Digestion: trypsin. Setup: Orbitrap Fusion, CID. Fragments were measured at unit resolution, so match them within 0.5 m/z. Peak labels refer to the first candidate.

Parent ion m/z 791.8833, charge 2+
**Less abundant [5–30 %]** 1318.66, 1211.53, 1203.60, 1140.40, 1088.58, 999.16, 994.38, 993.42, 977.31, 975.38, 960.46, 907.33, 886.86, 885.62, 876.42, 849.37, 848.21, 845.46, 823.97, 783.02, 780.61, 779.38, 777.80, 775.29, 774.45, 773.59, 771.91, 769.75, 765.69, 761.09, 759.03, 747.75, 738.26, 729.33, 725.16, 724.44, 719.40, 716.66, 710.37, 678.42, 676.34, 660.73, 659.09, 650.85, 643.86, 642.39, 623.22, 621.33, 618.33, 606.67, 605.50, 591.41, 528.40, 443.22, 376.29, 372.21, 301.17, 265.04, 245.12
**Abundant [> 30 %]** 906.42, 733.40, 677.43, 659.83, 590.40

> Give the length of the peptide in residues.
A total of 13 residues.

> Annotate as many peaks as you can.
* 265.04 = y(2)
* 623.22 = y(5)
* 738.26 = y(6)
* 906.42 = y(8)
* 993.42 = y(9)
* 1140.40 = y(10)
* 1211.53 = y(11)
* 301.17 = b(1)
* 372.21 = b(2)
* 443.22 = b(3)
* 590.40 = b(4)
* 677.43 = b(5)
* 774.45 = b(6)
* 845.46 = b(7)
* 960.46 = b(8)
* 1088.58 = b(9)
* 1203.60 = b(10)
* 1318.66 = b(11)
* 975.38 = y(9)-H2O
* 783.02 = prec-H2O(2+)
* 591.41 = b(4) isotope
* 678.42 = b(5) isotope
* 907.33 = y(8) isotope
* 994.38 = y(9) isotope

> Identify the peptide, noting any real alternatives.
[+229.1629]-AAAFSPADQDDFV
Posterior probability: 99%
Alternatives: none

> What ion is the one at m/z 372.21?
That's b(2) at m/z 372.21, in other words the first 2 residues (AA), charge 1+.

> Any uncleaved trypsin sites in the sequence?
None present.